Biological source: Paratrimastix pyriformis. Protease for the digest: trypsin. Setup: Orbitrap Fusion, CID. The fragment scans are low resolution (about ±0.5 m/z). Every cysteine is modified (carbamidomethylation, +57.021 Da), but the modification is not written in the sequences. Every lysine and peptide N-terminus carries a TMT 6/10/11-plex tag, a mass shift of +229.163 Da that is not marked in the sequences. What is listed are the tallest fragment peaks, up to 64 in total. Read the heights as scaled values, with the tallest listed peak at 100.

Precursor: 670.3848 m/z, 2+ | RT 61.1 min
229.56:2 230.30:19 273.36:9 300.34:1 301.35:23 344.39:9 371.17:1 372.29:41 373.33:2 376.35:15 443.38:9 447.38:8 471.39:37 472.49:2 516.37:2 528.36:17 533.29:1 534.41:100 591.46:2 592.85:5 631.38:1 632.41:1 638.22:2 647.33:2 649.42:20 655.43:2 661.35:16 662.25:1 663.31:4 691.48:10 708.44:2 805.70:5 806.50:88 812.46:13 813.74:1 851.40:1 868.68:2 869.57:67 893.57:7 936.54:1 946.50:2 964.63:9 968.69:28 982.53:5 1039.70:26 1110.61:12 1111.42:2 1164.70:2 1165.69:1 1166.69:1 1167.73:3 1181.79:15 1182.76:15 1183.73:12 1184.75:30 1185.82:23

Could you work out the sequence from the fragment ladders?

The precursor ion at m/z 670.3848 carries charge 2+, so its neutral mass is 1338.755 Da.

y series | from C-terminus | start H2O + H+ (19.018):
y1 376.35: +357.33 = K(+229.16)
y2 447.38: +71.03 = A
y3 534.41: +87.03 = S
y4 649.42: +115.01 = D
y5 812.46: +163.04 = Y
y6 869.57: +57.11 = G
y7 968.69: +99.12 = V
y8 1039.70: +71.01 = A
The gap from the last y ion to the whole peptide (MH+) is 300.06, which corresponds to A with the terminal +229.16

b ions: N-terminus first, starting mass one proton (1.007):
b1 301.35: +300.34 = A with the terminal +229.16
b2 372.29: +70.94 = A
b3 471.39: +99.10 = V
b4 528.36: +56.97 = G
b5 691.48: +163.12 = Y
b6 806.50: +115.02 = D
b7 893.57: +87.07 = S
b8 964.63: +71.06 = A
End of the b ladder to MH+ - H2O: 357.12 = K(+229.16)

AAVGYDSAK, calculated mass 1338.755 Da, is the peptide that was matched.

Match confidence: 99%
Matched peaks: [(273.36, "a1"), (301.35, "b1"), (344.39, "a2"), (372.29, "b2"), (373.33, "b2 iso1"), (376.35, "y1"), (443.38, "a3"), (447.38, "y2"), (471.39, "b3"), (472.49, "b3 iso1"), (528.36, "b4"), (534.41, "y3"), (649.42, "y4"), (661.35, "prec-H2O(2+)"), (691.48, "b5"), (806.50, "b6"), (812.46, "y5"), (869.57, "y6"), (893.57, "b7"), (964.63, "b8"), (968.69, "y7"), (1039.70, "y8")]